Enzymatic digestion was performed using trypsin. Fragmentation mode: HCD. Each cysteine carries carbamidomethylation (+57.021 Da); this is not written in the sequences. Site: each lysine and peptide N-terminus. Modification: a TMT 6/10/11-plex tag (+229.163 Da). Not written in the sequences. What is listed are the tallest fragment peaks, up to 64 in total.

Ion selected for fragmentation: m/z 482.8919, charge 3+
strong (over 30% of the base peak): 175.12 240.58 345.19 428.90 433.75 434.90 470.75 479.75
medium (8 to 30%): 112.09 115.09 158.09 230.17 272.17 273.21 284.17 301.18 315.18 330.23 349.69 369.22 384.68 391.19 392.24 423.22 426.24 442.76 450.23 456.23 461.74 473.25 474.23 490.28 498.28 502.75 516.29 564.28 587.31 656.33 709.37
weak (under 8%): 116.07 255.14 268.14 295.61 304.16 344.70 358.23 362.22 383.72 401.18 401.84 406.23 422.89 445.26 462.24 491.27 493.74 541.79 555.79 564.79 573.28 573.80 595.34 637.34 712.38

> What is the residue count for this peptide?
Length: 9 residues.

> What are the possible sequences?
DQRS(ph)LM(ox)SER
Confidence: 0.99
Next best: none in contention

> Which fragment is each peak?
y1 at 175.12; y2 at 304.16; y3 at 391.19; b1 at 345.19; b2 at 473.25; b3^2+ at 315.18; y1-17 at 158.09; y4-64 at 474.23; y5-64 at 587.31; y8-98^2+ at 502.75; b4-98^2+ at 349.69; b5-98^2+ at 406.23; b6-98^2+ at 479.75; a2 at 445.26; precursor-98^3+ at 450.23; imm(R-17) at 112.09; cleaved tag at 230.17